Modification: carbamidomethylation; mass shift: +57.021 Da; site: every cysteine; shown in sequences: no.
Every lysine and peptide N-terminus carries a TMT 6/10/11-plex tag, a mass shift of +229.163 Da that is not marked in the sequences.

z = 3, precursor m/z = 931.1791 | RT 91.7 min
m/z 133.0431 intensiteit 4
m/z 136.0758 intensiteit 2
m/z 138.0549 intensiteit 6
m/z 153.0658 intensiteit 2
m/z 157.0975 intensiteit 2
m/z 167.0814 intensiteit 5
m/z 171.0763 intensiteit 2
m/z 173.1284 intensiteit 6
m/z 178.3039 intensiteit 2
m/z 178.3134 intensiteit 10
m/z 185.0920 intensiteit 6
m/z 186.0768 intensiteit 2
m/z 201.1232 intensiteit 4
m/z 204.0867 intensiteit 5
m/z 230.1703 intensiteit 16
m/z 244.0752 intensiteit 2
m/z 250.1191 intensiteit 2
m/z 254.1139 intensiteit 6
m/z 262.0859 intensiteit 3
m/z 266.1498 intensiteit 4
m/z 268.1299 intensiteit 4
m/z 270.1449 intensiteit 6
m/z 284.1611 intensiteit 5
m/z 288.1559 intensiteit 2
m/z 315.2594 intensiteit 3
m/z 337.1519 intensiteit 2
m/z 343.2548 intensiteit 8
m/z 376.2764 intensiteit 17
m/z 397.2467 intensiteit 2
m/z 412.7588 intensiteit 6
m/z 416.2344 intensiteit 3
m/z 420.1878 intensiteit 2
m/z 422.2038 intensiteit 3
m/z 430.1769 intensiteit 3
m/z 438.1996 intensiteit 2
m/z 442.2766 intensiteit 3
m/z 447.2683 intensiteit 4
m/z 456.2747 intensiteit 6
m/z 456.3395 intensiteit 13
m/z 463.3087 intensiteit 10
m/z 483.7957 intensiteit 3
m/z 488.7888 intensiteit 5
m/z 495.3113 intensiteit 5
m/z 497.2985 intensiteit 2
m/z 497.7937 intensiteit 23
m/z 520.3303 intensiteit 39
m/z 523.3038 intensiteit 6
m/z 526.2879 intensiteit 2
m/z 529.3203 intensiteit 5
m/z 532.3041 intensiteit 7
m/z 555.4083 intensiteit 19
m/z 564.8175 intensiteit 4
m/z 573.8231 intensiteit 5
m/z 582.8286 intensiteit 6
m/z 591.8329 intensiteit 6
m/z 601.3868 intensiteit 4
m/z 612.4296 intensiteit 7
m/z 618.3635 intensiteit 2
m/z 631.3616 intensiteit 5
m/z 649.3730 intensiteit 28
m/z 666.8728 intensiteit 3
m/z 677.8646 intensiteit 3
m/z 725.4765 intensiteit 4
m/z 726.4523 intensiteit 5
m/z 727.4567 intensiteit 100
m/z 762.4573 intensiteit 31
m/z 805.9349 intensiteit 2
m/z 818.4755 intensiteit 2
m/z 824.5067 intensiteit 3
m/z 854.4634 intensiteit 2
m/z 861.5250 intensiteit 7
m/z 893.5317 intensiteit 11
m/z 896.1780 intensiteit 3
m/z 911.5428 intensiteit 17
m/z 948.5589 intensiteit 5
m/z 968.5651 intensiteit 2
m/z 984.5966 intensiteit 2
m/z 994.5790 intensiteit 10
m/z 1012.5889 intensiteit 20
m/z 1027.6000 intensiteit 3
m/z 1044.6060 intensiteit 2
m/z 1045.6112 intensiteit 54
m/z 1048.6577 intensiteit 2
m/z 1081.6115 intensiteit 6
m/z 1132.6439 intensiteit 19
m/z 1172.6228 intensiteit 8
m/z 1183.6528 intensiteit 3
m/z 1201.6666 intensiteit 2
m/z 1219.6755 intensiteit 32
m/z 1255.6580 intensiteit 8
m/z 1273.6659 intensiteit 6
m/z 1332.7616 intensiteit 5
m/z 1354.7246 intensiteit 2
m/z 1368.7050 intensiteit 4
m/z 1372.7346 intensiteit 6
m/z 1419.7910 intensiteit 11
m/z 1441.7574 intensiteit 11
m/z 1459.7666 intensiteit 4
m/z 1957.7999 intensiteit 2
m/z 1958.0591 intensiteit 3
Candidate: LLVGDPSTCTVSISSPSVLEGSK
Assignment confidence: 99%
Calculated monoisotopic mass: 2790.5091 Da | Precursor error: +2.3 ppm | Share of listed intensity explained: 75% | Cleavages seen: 22 of 22 | Observed mass: 2790.515 Da | Order not fixed by the main ion series: none
Fragment matches: {"imm. C(cam)": 133.0431, "internal VG": 157.0975, "internal PS-H2O": 167.0814, "internal TV-CO": 173.1284, "internal PS": 185.0920, "internal TV": 201.1232, "tag ion": 230.1703, "internal TC-H2O": 244.0752, "internal TC": 262.0859, "internal PSV-H2O": 266.1498, "internal TVS-H2O": 270.1449, "internal PSV": 284.1611, "internal TVS": 288.1559, "a1": 315.2594, "b1": 343.2548, "y1": 376.2764, "internal PSVL": 397.2467, "b2": 456.3395, "y2": 463.3087, "y3": 520.3303, "y8++": 523.3038, "internal PSVLE": 526.2879, "b3": 555.4083, "b4": 612.4296, "y4-H2O": 631.3616, "y4": 649.3730, "b5": 727.4567, "y5": 762.4573, "b6": 824.5067, "y6": 861.5250, "b7-H2O": 893.5317, "b7": 911.5428, "y7": 948.5589, "a8": 984.5966, "b8-H2O": 994.5790, "b8": 1012.5889, "y8-H2O": 1027.6000, "y8": 1045.6112, "y9": 1132.6439, "b9": 1172.6228, "y10-H2O": 1201.6666, "y10": 1219.6755, "b10-H2O": 1255.6580, "b10": 1273.6659, "y11": 1332.7616, "b11-H2O": 1354.7246, "b11": 1372.7346, "y12": 1419.7910, "b12-H2O": 1441.7574, "b12": 1459.7666}

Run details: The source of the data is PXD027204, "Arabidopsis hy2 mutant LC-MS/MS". Taxon: Arabidopsis thaliana. Sample details: strain: Col-4; material: seedlings; genotype: wild type; medium: half-strength Murashige and Skoog, 1% sucrose, agar; fraction: 5. The peptides come from proteins digested with trypsin. Instrument: Orbitrap Fusion Lumos, HCD.